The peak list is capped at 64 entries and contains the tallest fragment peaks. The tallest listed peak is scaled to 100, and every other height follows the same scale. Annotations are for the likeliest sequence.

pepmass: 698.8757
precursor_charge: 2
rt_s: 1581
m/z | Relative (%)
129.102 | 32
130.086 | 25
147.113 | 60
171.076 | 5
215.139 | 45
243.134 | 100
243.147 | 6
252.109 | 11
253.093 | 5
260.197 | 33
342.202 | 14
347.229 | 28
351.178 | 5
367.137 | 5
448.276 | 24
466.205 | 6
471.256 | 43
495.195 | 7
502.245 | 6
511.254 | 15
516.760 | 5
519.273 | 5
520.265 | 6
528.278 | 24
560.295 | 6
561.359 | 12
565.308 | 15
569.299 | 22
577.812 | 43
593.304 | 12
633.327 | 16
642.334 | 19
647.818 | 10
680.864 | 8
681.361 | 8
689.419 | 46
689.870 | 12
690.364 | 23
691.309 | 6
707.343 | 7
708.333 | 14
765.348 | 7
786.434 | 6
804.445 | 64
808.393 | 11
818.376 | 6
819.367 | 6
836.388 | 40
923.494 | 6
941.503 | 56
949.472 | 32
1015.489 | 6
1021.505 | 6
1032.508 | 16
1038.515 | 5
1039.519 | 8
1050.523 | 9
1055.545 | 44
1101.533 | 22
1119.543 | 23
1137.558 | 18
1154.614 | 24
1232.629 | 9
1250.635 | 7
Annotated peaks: 147.113 is y1 +K; 260.197 is y2 +L; 347.229 is y3 +S; 448.276 is y4 +T; 561.359 is y5 +L; 689.419 is y7 +GA; 804.445 is y8 +N(deam); 941.503 is y9 +H; 471.256 is y9++; 1055.545 is y10 +N; 528.278 is y10++; 1154.614 is y11 +V; 577.812 is y11++; 642.334 is y12++ +E; 243.134 is b2 +LE; 342.202 is b3 +V; 593.304 is b5 +NH; 708.333 is b6 +N(deam); 765.348 is b7 +G; 836.388 is b8 +A; 949.472 is b9 +L; 1050.523 is b10 +T; 1137.558 is b11 +S; 1250.635 is b12 +L; 129.102 is y1-H2O; 130.086 is y1-NH3; 786.434 is y8-H2O; 923.494 is y9-H2O; 1038.515 is y10-NH3; 519.273 is y10-H2O++; 569.299 is y11-NH3++; 633.327 is y12-H2O++; 691.309 is b6-NH3; 818.376 is b8-H2O; 819.367 is b8-NH3; 1032.508 is b10-H2O; 516.760 is b10-H2O++; 1119.543 is b11-H2O; 1232.629 is b12-H2O; 215.139 is a2; 565.308 is a5; 808.393 is a8; 689.870 is p-H2O++; 690.364 is p-NH3++; 252.109 is int. NH; 253.093 is int. HN(deam); 351.178 is int. VNH; 367.137 is int. NHN(deam); 466.205 is int. VNHN(deam)
Suggested sequence: LEVNHN(deam)GALTSLK [99%]
Mods: deamidation on N6
Molecular formula: C60H101N17O21
Cleavages seen: 12 of 12
From protein: Secretion system C-terminal sorting domain-containing protein (Fjoh_1188, A5FKP5)
Location: 403-415
Neutral mass: 1395.737 Da
Order not fixed by the main ion series: none

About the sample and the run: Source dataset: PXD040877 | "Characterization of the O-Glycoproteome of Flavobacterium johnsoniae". The analysed material came from Flavobacterium johnsoniae UW101. The study characterises the O-glycoproteome of the gliding Bacteroidota bacterium Flavobacterium johnsoniae, identifying glycosylation sites and the major glycan structure. Cells were fractionated into membrane (cell envelope), soluble and culture fluid fractions. Each fraction was separated by SDS-PAGE into 12 bands and analysed. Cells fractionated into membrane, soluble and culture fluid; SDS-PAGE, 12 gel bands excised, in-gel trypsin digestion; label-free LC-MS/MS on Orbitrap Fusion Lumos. Recorded for this sample: strain: UW101; extract: SDS-PAGE gel bands, trypsin digest. Enzymatic digestion was performed using trypsin. Instrument = Orbitrap Fusion Lumos.